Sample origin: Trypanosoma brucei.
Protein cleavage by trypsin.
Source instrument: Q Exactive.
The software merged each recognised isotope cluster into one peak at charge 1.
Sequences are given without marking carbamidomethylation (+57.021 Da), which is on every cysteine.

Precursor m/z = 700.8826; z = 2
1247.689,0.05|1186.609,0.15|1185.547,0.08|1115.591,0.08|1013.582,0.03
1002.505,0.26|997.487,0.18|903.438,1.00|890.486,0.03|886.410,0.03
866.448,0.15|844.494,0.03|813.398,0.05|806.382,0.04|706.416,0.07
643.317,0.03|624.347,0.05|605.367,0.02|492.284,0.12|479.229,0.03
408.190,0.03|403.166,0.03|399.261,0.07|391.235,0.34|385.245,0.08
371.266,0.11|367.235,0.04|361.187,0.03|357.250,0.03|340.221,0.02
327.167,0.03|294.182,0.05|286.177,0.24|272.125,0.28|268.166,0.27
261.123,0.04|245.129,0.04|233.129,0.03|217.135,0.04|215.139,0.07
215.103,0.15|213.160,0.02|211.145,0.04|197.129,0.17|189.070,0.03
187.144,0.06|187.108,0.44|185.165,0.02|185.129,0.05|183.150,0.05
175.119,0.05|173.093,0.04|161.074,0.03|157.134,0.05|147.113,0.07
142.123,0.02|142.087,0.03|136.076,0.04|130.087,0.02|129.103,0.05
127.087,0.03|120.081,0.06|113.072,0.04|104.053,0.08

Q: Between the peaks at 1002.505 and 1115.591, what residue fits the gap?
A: It works out to 113.086, which fits leucine or isoleucine (L/I) (residue mass 113.084).

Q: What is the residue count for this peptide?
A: 12 residues.

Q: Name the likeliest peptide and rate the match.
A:
1) ITAIVPYFAYSR: confident

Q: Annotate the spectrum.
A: y7 at 903.438, b3-18 at 268.166, y8 at 1002.505, b3 at 286.177, b2-18 at 197.129, a4 at 371.266, int. TAIV at 385.245, y9 at 1115.591, b4 at 399.261, b2 at 215.139, a2 at 187.144, imm. F at 120.081, int. AI-28 at 157.134, int. AI at 185.129, y1 at 175.119, imm. Y at 136.076, int. PY at 261.123, y6 at 806.382, int. TA at 173.093, y3-17 at 408.190, y5 at 643.317, int. PY-28 at 233.129, y7-17 at 886.410, y4-17 at 479.229, int. IV at 213.160, int. IV-28 at 185.165